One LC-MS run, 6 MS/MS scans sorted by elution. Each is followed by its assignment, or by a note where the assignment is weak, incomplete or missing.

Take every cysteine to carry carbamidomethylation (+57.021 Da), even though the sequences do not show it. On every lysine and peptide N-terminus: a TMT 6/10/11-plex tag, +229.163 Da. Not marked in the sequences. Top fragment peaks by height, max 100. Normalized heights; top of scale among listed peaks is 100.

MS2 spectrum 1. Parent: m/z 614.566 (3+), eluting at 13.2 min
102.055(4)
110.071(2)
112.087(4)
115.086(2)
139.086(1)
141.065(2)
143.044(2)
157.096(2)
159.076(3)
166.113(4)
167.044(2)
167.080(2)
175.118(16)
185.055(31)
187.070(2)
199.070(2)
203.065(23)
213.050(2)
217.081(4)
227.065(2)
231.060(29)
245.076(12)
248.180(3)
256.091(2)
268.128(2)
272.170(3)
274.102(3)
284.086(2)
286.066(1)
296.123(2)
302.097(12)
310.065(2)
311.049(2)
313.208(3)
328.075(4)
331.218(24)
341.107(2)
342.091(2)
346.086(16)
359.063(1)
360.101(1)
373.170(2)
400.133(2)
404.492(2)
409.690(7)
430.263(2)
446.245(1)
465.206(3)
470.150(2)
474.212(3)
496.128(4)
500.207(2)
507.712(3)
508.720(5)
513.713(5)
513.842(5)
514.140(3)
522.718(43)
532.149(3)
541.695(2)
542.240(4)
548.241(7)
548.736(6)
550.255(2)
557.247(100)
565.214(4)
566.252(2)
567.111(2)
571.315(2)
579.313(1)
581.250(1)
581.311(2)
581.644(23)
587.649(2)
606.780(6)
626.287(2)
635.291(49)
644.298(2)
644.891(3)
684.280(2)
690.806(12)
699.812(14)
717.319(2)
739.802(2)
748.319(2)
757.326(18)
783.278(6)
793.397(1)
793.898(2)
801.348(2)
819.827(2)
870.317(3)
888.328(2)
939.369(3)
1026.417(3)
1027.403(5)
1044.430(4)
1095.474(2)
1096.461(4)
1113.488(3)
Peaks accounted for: nothing assigned
Best candidate: unassigned
Measured neutral mass: 1840.676 Da

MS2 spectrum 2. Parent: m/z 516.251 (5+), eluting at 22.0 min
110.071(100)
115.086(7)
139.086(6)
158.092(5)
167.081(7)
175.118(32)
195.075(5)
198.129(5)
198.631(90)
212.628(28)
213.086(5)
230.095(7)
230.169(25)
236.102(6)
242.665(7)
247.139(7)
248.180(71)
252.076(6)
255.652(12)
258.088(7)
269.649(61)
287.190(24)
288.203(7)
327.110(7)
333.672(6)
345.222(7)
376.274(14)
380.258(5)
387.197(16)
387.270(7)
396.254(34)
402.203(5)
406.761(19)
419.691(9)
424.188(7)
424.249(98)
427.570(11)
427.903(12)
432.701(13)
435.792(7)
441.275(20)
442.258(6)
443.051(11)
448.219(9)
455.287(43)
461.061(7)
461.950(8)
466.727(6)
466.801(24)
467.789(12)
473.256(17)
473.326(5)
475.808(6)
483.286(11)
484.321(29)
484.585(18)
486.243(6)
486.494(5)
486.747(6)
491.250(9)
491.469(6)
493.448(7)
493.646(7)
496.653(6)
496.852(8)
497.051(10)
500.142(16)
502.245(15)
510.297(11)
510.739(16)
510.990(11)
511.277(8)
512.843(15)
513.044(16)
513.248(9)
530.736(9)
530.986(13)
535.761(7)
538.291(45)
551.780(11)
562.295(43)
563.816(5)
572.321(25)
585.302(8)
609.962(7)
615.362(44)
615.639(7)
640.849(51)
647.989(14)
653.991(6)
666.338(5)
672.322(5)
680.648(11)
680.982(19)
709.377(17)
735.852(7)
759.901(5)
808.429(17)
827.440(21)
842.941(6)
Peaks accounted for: nothing assigned
Best candidate: none found
Measured neutral mass: 2576.219 Da

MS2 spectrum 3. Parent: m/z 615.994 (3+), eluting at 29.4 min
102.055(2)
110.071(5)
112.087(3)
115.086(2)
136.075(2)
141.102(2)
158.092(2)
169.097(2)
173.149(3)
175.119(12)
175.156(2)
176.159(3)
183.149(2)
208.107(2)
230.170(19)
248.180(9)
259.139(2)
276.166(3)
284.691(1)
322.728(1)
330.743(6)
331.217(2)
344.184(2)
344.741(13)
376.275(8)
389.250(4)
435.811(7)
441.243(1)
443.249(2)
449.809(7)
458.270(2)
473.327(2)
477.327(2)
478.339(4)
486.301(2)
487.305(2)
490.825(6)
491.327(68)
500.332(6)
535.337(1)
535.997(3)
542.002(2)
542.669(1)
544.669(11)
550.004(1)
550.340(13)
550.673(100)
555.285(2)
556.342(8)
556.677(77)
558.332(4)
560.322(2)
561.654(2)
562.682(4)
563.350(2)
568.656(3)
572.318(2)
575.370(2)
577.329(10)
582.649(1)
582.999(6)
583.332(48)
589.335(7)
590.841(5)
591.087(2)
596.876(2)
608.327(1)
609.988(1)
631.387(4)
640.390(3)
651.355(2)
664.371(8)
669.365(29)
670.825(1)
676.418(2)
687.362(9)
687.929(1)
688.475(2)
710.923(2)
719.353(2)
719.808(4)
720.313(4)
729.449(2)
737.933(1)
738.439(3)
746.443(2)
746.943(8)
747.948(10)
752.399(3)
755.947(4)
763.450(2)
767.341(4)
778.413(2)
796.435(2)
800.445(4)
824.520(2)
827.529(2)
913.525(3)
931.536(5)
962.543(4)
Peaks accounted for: {"y1+ +R": 175.119, "y2+ +T": 276.166, "y3+ +I": 389.250, "y6+ +PNS[Phospho]": 767.341, "b1+ +T": 331.217, "b2+ +K": 688.475, "b2++": 344.741, "b4++ +PL": 449.809, "y1-NH3+": 158.092, "y2-NH3+": 259.139, "y4-H3PO4+": 458.270, "y5-H3PO4+": 572.318, "y6-H3PO4+": 669.365, "b5-H3PO4++": 491.327, "b7-H3PO4++": 596.876, "parent-H3PO4+++": 583.332, "parent-H2O+++": 609.988, "immonium R-NH3": 112.087, "intact tag": 230.170}
Best candidate: TKPLT[Phospho]PNS[Phospho]ITR (0.98)
Calculated monoisotopic mass: 1844.9568 Da; Protein match: Chromodomain-helicase-DNA-binding protein 9 isoform X1 (chd9, A0A8M2BGA5); Location: 2179-2189; Measured neutral mass: 1844.960 Da; Residues whose order the peaks leave open: P3-L4, P6-S8

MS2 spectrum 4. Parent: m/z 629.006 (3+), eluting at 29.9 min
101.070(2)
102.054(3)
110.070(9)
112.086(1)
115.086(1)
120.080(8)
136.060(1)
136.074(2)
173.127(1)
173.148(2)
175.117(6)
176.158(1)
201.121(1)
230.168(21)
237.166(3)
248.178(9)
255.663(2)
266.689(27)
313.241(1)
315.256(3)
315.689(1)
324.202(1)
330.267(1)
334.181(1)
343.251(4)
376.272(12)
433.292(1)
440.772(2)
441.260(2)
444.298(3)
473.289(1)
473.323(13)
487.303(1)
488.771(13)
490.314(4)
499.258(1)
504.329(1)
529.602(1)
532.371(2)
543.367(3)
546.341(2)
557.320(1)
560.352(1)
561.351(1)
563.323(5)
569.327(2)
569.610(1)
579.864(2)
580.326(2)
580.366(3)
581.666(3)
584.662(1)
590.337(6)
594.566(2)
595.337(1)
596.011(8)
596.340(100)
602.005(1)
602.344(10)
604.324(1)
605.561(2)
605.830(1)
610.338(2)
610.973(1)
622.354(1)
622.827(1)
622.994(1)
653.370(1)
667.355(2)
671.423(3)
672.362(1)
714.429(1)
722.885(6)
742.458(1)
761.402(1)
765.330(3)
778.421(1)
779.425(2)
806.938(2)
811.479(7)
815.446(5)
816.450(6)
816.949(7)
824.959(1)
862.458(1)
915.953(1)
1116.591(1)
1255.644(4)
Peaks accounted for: {"y1+ +R": 175.117, "y2+ +K": 532.371, "y2++": 266.689, "y3++ +D": 324.202, "y6++ +PTM": 488.771, "b1+ +I": 343.251, "b2+ +T": 444.298, "b3+ +V": 543.367, "b4+ +Q": 671.423, "b5+ +A": 742.458, "y3-NH3++": 315.689, "y5-NH3+": 862.458, "y8-H3PO4+": 1116.591, "y9-H3PO4++": 622.827, "y10-H3PO4++": 672.362, "y11-H3PO4++": 722.885, "b6-H3PO4+": 811.479, "b10-H3PO4+": 1255.644, "a1+": 315.256, "parent-H3PO4+++": 596.340, "parent-H2O+++": 622.994, "internal TV-CO": 173.127, "internal TV": 201.121, "internal DK": 473.289, "internal MDK": 604.324, "immonium Q": 101.070, "immonium R-NH3": 112.086, "intact tag": 230.168}
Best candidate: ITVQAS[Phospho]PTMDKR (0.98)
Calculated monoisotopic mass: 1883.9946 Da; Protein match: Mitogen-activated protein kinase kinase kinase (map3k21, A0A2R8RXI8); Location: 509-520; Measured neutral mass: 1883.996 Da; Residues whose order the peaks leave open: P7-M9

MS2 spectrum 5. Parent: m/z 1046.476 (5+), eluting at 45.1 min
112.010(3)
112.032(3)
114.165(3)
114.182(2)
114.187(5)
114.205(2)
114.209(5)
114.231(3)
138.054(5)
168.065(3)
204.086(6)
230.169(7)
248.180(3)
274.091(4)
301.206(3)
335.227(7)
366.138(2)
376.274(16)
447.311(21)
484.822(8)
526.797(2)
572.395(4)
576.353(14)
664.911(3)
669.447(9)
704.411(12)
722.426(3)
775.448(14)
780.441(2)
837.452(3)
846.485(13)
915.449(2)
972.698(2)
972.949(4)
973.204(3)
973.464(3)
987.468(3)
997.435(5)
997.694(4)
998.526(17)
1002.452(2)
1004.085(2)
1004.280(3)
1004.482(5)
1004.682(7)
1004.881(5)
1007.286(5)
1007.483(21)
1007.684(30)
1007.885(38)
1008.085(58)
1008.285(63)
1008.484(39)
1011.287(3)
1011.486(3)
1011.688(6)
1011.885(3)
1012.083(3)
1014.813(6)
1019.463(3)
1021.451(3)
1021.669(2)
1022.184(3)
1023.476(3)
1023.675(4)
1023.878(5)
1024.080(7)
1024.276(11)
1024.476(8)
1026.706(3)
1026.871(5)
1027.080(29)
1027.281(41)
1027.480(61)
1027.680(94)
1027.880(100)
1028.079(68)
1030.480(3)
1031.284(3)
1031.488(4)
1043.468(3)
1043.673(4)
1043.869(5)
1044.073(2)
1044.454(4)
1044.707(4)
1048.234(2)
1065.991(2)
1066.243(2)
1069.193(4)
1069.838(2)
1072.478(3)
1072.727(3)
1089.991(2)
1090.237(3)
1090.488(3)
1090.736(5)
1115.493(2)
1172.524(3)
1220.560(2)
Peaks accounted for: nothing assigned
Best candidate: no reliable match
Measured neutral mass: 5227.344 Da

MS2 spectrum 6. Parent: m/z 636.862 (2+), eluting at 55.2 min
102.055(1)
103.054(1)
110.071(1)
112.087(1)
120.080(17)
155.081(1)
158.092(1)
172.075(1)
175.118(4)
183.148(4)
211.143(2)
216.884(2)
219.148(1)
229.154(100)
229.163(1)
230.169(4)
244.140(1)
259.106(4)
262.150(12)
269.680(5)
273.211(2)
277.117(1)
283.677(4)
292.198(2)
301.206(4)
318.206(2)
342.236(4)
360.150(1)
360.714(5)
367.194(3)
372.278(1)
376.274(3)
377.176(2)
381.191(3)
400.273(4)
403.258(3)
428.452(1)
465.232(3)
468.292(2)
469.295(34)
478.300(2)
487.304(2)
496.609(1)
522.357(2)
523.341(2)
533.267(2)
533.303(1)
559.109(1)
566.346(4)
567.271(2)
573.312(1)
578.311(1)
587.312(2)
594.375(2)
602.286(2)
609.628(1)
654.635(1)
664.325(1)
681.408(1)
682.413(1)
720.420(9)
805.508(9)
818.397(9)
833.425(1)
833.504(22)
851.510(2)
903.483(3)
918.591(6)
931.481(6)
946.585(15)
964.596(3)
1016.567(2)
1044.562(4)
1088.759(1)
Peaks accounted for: nothing assigned
Best candidate: none found
Measured neutral mass: 1271.709 Da

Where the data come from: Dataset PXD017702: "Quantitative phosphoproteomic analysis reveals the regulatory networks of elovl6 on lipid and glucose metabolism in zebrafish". Sample organism: Danio rerio. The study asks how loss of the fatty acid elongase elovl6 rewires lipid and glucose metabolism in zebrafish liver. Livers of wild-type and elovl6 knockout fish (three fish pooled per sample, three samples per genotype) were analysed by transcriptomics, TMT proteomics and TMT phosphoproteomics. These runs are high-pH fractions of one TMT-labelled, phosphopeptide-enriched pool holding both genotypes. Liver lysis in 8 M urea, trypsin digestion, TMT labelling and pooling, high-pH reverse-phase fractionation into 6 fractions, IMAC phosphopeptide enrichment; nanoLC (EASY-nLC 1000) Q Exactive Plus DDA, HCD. Sample conditions: material: liver; extract: IMAC phosphopeptide enrichment; tmt mix: wild type and elovl6 knockout livers. The digestion used trypsin. The mass spectrometer used was Q Exactive Plus, with HCD as the fragmentation method.